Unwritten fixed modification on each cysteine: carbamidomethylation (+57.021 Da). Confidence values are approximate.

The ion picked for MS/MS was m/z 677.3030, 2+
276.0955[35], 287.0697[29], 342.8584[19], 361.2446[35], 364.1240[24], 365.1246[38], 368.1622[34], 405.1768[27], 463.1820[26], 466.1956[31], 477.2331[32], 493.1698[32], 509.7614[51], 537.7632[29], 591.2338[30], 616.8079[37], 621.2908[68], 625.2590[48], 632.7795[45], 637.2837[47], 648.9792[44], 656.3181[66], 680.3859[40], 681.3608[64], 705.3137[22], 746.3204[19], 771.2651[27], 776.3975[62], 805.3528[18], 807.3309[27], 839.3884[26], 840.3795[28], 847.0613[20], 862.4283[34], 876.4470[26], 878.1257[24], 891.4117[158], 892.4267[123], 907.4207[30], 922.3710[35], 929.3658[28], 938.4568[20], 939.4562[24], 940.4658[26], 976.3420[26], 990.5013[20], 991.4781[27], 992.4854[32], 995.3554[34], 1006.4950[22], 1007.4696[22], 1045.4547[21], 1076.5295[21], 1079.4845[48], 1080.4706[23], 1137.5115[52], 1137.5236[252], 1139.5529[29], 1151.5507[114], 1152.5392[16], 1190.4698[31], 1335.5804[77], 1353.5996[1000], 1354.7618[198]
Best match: SEM[+15.9949]VDDNWK[+86.0368]K (moderate) / SEM[+15.9949]VDDNWKK[+86.0368] (very weak)
The peaks do not settle the modification site.
Protein match: Glutamyl aminopeptidase (Enpep, P16406)
Position in protein: 256-265
Marked peaks for the leading candidate:
y2	361.2446
b3	364.1240
b4	463.1820
y5	776.3975
y6	891.4117
b8-CH4SO	929.3658
b8-NH3	976.3420
y7	990.5013
y8	1137.5236
b9-NH3	1190.4698
p	1353.5996

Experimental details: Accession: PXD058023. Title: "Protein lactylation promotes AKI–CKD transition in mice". Derived from Mus musculus. Sample conditions: material: kidney. The protease used was trypsin. The data come from timsTOF Pro. Fragments with a clear isotope pattern were recalculated as singly charged ions.